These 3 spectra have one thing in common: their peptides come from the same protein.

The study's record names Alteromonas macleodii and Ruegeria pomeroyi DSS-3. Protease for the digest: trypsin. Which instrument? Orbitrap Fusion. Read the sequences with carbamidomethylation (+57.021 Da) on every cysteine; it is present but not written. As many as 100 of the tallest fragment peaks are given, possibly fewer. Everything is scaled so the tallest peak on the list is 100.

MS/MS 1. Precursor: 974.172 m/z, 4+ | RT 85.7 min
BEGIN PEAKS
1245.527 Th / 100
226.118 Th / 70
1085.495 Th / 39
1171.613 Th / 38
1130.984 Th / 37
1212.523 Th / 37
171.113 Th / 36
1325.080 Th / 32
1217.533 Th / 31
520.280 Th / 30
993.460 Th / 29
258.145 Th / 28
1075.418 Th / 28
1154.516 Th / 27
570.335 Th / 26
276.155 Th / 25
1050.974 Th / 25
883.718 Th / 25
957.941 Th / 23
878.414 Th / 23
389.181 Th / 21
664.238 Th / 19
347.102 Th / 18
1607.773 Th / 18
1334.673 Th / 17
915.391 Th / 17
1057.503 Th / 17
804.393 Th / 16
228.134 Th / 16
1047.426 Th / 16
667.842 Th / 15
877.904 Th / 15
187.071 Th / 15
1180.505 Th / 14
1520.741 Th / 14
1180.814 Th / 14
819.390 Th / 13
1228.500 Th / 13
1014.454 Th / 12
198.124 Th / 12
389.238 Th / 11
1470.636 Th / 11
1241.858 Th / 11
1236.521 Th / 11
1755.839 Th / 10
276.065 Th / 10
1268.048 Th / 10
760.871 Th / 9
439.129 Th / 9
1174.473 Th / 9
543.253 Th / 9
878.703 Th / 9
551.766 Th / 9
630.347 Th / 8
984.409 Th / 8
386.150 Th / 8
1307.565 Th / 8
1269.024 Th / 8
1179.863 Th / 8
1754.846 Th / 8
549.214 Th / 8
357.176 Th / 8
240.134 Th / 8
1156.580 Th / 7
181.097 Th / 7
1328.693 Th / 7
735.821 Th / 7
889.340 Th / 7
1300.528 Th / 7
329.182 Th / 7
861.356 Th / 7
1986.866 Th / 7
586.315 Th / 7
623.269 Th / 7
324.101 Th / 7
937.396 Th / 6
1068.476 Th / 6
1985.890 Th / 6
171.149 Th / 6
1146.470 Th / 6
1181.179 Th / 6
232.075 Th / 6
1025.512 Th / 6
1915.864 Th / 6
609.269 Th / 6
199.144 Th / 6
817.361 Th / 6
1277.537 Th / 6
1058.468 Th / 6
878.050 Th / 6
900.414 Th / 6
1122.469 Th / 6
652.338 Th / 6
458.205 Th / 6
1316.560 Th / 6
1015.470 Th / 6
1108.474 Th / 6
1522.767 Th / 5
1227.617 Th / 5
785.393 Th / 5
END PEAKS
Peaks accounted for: 276.16 -> y2, 389.24 -> y3, 520.28 -> y4, 819.39 -> y7, 1171.61 -> y10, 586.32 -> y10^2, 1334.67 -> y11, 667.84 -> y11^2, 1520.74 -> y13, 760.87 -> y13^2, 1607.77 -> y14, 804.39 -> y14^2, 1754.85 -> y15, 957.94 -> y16^2, 1985.89 -> y17, 993.46 -> y17^2, 1050.97 -> y18^2, 1130.98 -> y19^2, 1212.52 -> y20^2, 1325.08 -> y22^2, 883.72 -> y22^3, 1241.86 -> y32^3, 171.11 -> b2, 228.13 -> b3, 357.18 -> b4, 785.39 -> b8, 900.41 -> b9, 1014.45 -> b10, 1085.50 -> b11, 543.25 -> b11^2, 1245.53 -> b12, 623.27 -> b12^2, 1470.64 -> b14, 735.82 -> b14^2, 817.36 -> b15^2, 258.15 -> y2-18, 1122.47 -> y19-17^2, 1268.05 -> y21-17^2, 1316.56 -> y22-17^2, 1068.48 -> b11-17, 1228.50 -> b12-17, 329.18 -> a4, 1057.50 -> a11, 1217.53 -> a12, 187.07 -> internal-GE, 198.12 -> internal-PQ-28, 226.12 -> internal-PQ, 232.08 -> internal-AC, 276.07 -> internal-CD, 324.10 -> internal-YC, 347.10 -> internal-CDA, 386.15 -> internal-CPQ, 389.18 -> internal-PQY, 439.13 -> internal-YCD, 549.21 -> internal-CPQY, 652.34 -> internal-PVRPSD, 664.24 -> internal-PQYCD, 1755.84 -> y15 M+1
Top candidate: AVGETNGRDNACPQYCDACFSGEYPVRPSDMIEK
Match probability: 99%

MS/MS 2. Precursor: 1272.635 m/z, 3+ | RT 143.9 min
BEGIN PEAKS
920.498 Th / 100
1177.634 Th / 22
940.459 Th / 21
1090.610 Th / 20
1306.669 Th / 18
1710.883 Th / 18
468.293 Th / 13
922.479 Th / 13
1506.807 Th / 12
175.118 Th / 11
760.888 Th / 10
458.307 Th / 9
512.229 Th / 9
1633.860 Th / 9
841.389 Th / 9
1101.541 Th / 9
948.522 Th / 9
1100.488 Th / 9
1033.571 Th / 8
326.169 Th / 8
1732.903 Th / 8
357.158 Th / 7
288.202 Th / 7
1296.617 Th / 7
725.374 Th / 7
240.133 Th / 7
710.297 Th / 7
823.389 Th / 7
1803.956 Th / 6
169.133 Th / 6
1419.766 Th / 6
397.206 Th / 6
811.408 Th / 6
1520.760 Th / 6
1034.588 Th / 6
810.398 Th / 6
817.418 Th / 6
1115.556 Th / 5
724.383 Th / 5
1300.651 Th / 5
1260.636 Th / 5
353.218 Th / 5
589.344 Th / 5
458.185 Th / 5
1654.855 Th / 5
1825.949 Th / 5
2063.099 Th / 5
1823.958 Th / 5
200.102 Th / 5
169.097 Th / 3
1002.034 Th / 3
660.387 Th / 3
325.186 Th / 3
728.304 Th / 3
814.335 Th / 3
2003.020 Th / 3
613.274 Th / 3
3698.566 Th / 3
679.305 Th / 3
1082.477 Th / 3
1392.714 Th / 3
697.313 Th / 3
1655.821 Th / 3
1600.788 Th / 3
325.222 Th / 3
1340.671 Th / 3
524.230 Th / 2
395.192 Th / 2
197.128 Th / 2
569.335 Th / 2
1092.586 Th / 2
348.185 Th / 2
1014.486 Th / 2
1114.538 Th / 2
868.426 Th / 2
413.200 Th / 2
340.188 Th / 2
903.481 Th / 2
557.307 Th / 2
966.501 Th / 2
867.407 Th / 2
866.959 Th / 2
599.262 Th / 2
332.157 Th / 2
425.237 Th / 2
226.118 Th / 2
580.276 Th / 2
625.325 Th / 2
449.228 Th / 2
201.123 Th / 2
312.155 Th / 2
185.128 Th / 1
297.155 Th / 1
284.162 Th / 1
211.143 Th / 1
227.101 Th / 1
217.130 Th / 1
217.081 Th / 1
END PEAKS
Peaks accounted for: 175.12 -> y1, 288.20 -> y2, 458.31 -> y4, 589.34 -> y5, 660.39 -> y6, 920.50 -> y8, 1033.57 -> y9, 1090.61 -> y10, 1177.63 -> y11, 1306.67 -> y12, 1419.77 -> y13, 1506.81 -> y14, 1710.88 -> y16, 1823.96 -> y17, 2063.10 -> y20, 1260.64 -> y25^2, 217.08 -> b2, 413.20 -> b4, 613.27 -> b6, 728.30 -> b7, 841.39 -> b8, 940.46 -> b9, 1100.49 -> b10, 1296.62 -> b12, 903.48 -> y8-17, 395.19 -> b4-18, 524.23 -> b5-18, 710.30 -> b7-18, 823.39 -> b8-18, 1082.48 -> b10-18, 169.10 -> internal-PA, 169.13 -> internal-PV-28, 185.13 -> internal-AI, 197.13 -> internal-PV, 201.12 -> internal-SL, 211.14 -> internal-IP, 240.13 -> internal-PAA, 312.16 -> internal-VPD, 326.17 -> internal-PVE, 332.16 -> internal-PYA, 353.22 -> internal-PAAI, 357.16 -> internal-VCP, 397.21 -> internal-PVEA, 458.19 -> internal-PDSGT, 512.23 -> internal-PVEAD, 557.31 -> internal-PAAIGF
Top candidate: ESPVEADLVCPVPDSGTPAAIGFSLESGIPYAMGIIR
Match probability: 99%

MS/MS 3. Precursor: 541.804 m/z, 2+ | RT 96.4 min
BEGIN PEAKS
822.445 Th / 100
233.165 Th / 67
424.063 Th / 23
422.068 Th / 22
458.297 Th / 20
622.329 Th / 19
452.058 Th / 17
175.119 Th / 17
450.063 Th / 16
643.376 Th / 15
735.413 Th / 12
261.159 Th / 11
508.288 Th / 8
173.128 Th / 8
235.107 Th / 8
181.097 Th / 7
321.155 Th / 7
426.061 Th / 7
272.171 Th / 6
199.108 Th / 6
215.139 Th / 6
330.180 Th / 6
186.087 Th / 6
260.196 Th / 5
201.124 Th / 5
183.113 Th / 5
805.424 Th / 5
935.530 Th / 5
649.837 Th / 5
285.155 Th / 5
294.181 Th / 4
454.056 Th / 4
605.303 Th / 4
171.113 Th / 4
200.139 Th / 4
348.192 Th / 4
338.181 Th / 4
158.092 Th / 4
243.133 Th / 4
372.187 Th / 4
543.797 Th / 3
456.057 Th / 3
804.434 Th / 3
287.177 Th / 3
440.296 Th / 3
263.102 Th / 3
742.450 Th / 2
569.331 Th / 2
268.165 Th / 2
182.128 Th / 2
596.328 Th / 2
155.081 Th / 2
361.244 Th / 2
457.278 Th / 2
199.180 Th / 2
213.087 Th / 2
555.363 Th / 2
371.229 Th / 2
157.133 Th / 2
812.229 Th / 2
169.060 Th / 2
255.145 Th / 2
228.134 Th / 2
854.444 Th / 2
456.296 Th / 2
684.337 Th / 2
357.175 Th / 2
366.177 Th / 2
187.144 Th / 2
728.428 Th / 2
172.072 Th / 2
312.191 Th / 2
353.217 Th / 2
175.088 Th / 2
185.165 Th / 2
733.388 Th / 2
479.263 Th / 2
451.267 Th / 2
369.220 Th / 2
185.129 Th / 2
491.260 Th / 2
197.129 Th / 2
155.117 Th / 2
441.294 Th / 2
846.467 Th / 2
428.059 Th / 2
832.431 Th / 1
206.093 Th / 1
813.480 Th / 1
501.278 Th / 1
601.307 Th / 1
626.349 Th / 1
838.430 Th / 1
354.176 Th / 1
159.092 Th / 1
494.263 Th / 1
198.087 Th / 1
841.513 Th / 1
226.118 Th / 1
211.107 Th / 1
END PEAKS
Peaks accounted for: 175.12 -> y1, 338.18 -> y2, 451.27 -> y3, 508.29 -> y4, 622.33 -> y5, 735.41 -> y6, 822.45 -> y7, 935.53 -> y8, 261.16 -> b2, 348.19 -> b3, 158.09 -> y1-17, 321.16 -> y2-17, 491.26 -> y4-17, 605.30 -> y5-17, 804.43 -> y7-18, 805.42 -> y7-17, 330.18 -> b3-18, 233.17 -> a2, 171.11 -> internal-GL, 172.07 -> internal-NG, 173.13 -> internal-IS-28, 183.11 -> internal-IS-18, 200.14 -> internal-LN-28, 201.12 -> internal-IS, 228.13 -> internal-LN, 285.16 -> internal-LNG, 372.19 -> internal-SLNG
Top candidate: FISLNGLYR
Match probability: 99%

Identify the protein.
Amidophosphoribosyltransferase (purF, Q5LQ19, Ruegeria pomeroyi).

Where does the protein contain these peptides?
ESPVEADLVCPVPDSGTPAAIGFSLESGIPYAMGIIR (294-330), FISLNGLYR (440-448), AVGETNGRDNACPQYCDACFSGEYPVRPSDMIEK (449-482).

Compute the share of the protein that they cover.
16% (80 of 490 residues).